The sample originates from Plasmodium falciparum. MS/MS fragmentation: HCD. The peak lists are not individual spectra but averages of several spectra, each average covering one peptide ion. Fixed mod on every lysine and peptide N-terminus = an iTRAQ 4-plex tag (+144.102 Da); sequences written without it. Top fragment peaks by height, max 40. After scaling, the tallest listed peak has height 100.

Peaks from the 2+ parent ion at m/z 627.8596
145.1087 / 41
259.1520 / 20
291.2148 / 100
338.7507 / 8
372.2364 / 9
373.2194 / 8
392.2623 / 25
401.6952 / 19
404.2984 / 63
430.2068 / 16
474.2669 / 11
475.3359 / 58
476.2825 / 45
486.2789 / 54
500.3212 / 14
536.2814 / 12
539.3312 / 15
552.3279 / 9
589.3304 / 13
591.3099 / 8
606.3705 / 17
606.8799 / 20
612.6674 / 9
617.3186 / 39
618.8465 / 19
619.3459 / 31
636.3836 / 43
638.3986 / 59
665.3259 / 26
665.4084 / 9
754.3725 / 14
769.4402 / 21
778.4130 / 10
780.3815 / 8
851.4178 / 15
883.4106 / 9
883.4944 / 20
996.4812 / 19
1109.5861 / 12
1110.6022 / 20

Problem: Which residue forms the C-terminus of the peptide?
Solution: Lysine [K].

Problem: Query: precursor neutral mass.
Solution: From (m/z − 1.00728) × 2 we get 1253.705 Da.

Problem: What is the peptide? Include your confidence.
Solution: NINMYALK
ID confidence: 99%

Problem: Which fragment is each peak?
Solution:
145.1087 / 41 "intact tag"
259.1520 / 20 "b_1"
291.2148 / 100 "y_1"
338.7507 / 8 "unknown"
372.2364 / 9 "b_2"
373.2194 / 8 "unknown"
392.2623 / 25 "unknown"
401.6952 / 19 "unknown"
404.2984 / 63 "y_2"
430.2068 / 16 "unknown"
474.2669 / 11 "unknown"
475.3359 / 58 "y_3"
476.2825 / 45 "unknown"
486.2789 / 54 "b_3"
500.3212 / 14 "unknown"
536.2814 / 12 "unknown"
539.3312 / 15 "unknown"
552.3279 / 9 "unknown"
589.3304 / 13 "a_4"
591.3099 / 8 "unknown"
606.3705 / 17 "unknown"
606.8799 / 20 "unknown"
612.6674 / 9 "unknown"
617.3186 / 39 "b_4"
618.8465 / 19 "unknown"
619.3459 / 31 "p-NH3(2+)"
636.3836 / 43 "unknown"
638.3986 / 59 "y_4"
665.3259 / 26 "unknown"
665.4084 / 9 "unknown"
754.3725 / 14 "unknown"
769.4402 / 21 "y_5"
778.4130 / 10 "unknown"
780.3815 / 8 "b_5"
851.4178 / 15 "b_6"
883.4106 / 9 "unknown"
883.4944 / 20 "unknown"
996.4812 / 19 "unknown"
1109.5861 / 12 "unknown"
1110.6022 / 20 "unknown"